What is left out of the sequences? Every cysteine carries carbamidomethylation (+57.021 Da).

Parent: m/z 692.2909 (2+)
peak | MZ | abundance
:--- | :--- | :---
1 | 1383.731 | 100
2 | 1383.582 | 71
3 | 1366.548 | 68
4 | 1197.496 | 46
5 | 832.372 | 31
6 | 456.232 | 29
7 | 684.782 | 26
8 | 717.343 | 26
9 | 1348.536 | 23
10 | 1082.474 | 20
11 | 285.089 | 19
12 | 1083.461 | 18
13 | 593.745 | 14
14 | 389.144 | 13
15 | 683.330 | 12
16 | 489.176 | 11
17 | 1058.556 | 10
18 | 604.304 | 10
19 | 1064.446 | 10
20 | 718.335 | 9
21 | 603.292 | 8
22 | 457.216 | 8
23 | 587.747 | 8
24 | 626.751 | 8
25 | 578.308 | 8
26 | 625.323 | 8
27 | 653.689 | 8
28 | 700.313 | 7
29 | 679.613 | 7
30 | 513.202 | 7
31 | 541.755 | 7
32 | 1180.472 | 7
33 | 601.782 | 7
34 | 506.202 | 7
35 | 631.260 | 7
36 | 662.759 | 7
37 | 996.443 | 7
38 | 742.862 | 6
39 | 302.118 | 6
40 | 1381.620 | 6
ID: WDSYDNFSGHR
Certainty: 99%
Close rivals: none in contention
Modified residues: none; Molecular formula: C61H78N18O20; Calculated monoisotopic mass: 1382.5640 Da; Intensity explained: 39%; Bonds covered: 7 of 10; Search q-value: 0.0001; Measured neutral mass: 1382.567 Da
Assignments:
| m/z | ion |
|---|---|
| 302.118 | b2 |
| 389.144 | b3 |
| 456.232 | y4 |
| 603.292 | y5 |
| 700.313 | y6-NH3 |
| 717.343 | y6 |
| 832.372 | y7 |
| 1064.446 | y9-H2O |
| 1082.474 | y9 |
| 1180.472 | y10-NH3 |
| 1197.496 | y10 |
| 1383.582 | precursor |

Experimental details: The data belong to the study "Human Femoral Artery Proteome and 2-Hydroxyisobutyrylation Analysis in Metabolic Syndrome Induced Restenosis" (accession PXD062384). Sample species: Homo sapiens. Protein cleavage by trypsin. Spectra were acquired on timsTOF Pro. The software merged each recognised isotope cluster into one peak at charge 1.